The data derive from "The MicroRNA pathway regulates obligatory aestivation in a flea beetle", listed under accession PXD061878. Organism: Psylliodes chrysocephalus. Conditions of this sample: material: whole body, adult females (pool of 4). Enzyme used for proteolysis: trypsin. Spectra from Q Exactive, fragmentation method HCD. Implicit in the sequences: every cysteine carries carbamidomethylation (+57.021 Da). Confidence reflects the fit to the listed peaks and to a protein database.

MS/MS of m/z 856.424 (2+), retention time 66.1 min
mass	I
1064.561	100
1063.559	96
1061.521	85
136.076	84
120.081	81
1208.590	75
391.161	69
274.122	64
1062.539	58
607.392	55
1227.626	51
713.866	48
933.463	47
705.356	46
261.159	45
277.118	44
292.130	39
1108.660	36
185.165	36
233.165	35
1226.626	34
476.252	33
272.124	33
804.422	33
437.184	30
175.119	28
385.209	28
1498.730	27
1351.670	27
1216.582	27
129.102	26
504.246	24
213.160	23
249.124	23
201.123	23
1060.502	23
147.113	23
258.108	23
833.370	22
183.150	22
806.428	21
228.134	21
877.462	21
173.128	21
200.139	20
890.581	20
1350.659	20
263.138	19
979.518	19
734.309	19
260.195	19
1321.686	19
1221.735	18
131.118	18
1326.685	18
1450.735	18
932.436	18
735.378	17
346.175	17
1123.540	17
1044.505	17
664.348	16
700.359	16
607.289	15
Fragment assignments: y(1) +R 175.119, y(4) +EAT 476.252, y(6) +TQ 705.356, y(7) +V 804.422, y(8) +E 933.463, y(9) +Q 1061.521, y(10) +F 1208.590, y(11) +L 1321.686, b(2) +FE 277.118, b(3) +N 391.161, b(4) +L 504.246, y(9)-NH3 1044.505, a(2) 249.124, Imm-F 120.081
Plausible peptides: {"FENLFQEVTQEATR": "90%"}
Modifications: none
Formula: C75H114N20O26
Share of listed intensity explained: 29%
Bonds covered: 9 of 13
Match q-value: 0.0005
Organism: Psylliodes chrysocephalus